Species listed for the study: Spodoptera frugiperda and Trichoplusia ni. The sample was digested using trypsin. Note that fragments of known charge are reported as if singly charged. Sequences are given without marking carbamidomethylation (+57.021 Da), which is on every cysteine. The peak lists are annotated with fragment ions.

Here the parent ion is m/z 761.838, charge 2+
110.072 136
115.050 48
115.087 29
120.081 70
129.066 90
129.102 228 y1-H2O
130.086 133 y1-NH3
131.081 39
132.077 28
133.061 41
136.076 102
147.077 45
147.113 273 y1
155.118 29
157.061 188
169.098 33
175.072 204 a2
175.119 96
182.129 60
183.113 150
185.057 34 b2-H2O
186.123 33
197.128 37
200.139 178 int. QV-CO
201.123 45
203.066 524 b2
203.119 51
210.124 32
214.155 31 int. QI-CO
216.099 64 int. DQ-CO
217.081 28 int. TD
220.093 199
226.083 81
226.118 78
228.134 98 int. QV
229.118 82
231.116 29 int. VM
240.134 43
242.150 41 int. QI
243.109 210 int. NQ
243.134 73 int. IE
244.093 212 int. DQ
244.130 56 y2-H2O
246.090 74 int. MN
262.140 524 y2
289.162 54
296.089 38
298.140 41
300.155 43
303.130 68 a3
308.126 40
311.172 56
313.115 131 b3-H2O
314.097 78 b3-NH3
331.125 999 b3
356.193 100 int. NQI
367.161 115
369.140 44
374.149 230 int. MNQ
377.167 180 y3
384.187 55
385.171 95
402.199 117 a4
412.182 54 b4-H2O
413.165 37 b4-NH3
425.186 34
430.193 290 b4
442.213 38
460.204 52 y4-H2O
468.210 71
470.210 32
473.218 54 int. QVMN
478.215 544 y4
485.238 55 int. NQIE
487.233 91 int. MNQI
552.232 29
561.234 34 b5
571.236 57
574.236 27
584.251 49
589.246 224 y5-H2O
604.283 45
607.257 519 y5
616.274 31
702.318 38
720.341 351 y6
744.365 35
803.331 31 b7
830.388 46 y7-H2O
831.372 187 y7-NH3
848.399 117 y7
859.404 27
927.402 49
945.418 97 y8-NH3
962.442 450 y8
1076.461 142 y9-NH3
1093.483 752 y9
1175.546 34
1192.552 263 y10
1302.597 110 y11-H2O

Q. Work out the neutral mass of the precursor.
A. Applying (m/z − 1.00728) × 2 yields 1521.661 Da.

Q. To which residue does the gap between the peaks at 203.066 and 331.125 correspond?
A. Difference 128.059, in line with glutamine (Q) (residue mass 128.059).

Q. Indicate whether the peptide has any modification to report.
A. No, there is none to report.

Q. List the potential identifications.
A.
1. SDQVMNQIETDDK | very high

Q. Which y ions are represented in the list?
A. y1, y2, y3, y4, y5, y6, y7, y8, y9 and y10.

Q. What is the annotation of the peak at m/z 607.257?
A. m/z 607.257 is due to y5, that is, the last 5 residues (ETDDK), charge 1+.

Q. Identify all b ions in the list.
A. b2, b3, b4, b5 and b7.

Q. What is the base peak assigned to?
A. m/z 331.125 is labelled b3, which refers to the first 3 residues (SDQ), charge 1+.